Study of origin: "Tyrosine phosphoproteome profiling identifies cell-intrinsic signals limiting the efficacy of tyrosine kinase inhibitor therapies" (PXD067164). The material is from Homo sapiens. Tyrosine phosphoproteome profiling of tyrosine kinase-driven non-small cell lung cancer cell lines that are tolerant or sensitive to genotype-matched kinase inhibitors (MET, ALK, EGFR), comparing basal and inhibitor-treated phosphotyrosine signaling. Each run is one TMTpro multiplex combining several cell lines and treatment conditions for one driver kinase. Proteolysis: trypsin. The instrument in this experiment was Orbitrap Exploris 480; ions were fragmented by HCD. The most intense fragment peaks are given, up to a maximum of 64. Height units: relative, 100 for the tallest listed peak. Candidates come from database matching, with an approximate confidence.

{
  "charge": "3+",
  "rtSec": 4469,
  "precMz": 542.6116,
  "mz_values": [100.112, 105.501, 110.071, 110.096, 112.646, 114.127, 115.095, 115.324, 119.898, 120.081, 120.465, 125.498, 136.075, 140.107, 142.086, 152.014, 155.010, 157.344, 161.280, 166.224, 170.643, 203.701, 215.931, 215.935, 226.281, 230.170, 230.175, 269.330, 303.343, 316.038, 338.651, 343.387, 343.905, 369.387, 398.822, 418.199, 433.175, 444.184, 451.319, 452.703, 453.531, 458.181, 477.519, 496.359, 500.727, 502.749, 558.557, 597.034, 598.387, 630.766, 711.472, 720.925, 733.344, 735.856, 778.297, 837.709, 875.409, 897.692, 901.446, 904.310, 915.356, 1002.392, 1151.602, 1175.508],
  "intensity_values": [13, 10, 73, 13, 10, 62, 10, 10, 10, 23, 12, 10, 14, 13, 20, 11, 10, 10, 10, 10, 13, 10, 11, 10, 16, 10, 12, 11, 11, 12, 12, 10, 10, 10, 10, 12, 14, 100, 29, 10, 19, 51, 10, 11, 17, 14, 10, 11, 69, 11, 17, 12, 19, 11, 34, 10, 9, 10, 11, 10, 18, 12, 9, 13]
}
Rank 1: [TMTpro]-DY[Phospho]DHLFK[TMTpro] (0.95)
Modified residues: a TMTpro tag on the N-terminus, phosphorylation on Y2 and a TMTpro tag on K7; Elemental formula: C60[13C]14H111N12[15N]4O22P; Organism: Homo sapiens
Ion assignments: 110.071 [imm(H)], 120.081 [imm(F)], 136.075 [imm(Y)], 451.319 [y1], 458.181 [b4^2], 598.387 [y2], 711.472 [y3], 778.297 [b3], 915.356 [b4], 1175.508 [b6]